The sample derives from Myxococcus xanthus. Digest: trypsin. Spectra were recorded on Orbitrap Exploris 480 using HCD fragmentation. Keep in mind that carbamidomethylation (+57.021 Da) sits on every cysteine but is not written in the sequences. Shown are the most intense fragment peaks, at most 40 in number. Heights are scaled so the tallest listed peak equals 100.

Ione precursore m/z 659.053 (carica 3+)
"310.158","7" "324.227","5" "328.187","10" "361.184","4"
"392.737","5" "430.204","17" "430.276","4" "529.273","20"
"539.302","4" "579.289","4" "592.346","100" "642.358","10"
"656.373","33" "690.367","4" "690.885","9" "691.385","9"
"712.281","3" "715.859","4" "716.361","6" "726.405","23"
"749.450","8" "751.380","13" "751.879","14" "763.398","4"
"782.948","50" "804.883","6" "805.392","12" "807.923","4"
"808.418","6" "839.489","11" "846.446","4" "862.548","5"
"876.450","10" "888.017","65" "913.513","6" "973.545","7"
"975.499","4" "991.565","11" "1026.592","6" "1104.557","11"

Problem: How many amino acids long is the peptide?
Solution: Number of residues: 16.

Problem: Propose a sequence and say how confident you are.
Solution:
#1 TVPIIAK[+226.0776]LEKPEAIAR - good

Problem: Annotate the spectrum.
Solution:
mz,ion
592.346,y14 3+
888.017,y14 2+
782.948,y12 2+
656.373,y6
726.405,y11 2+
839.489,y13 2+
691.385,y10 2+ iso1
690.885,y10 2+
1026.592,y9
913.513,y8
324.227,PII internal
392.737,y7 2+
539.302,IAK[+226.0776] internal
430.276,y4